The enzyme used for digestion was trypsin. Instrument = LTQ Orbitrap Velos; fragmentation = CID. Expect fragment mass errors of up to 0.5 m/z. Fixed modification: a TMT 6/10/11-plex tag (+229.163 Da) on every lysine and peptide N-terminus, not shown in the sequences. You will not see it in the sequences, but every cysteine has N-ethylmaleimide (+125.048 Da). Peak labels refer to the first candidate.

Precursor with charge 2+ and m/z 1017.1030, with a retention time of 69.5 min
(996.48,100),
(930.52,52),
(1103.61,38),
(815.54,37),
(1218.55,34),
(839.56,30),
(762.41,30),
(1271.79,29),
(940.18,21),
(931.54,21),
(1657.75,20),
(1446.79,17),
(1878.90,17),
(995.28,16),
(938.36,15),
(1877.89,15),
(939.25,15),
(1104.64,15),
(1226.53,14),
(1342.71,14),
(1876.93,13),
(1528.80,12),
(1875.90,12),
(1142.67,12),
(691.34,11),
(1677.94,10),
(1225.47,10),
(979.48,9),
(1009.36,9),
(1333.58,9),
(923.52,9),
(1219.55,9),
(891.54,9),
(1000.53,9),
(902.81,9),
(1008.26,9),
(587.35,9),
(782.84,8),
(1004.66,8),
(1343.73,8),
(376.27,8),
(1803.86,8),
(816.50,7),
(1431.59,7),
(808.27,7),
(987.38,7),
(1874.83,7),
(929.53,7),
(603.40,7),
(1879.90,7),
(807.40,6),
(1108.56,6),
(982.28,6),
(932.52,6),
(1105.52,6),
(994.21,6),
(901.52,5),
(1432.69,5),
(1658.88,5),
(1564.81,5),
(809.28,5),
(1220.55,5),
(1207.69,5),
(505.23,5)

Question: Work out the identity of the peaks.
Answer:
376.27  y(1) +K
505.23  y(2) +E
691.34  y(3) +W
762.41  y(4) +A
891.54  y(5) +E
1004.66  y(6) +I
1103.61  y(7) +V
1218.55  y(8) +D
1333.58  y(9) +D
1446.79  y(10) +L
587.35  b(1) +K
815.54  b(3) +LD
930.52  b(4) +D
1142.67  b(6) +VI
1271.79  b(7) +E
1342.71  b(8) +A
1528.80  b(9) +W
1657.75  b(10) +E
1008.26  precursor-H2O²⁺
816.50  b(3)+i
931.54  b(4)+i
1104.64  y(7)+i
1219.55  y(8)+i
1343.73  b(8)+i
1658.88  b(10)+i

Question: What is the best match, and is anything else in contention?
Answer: KLDDVIEAWEK - 99%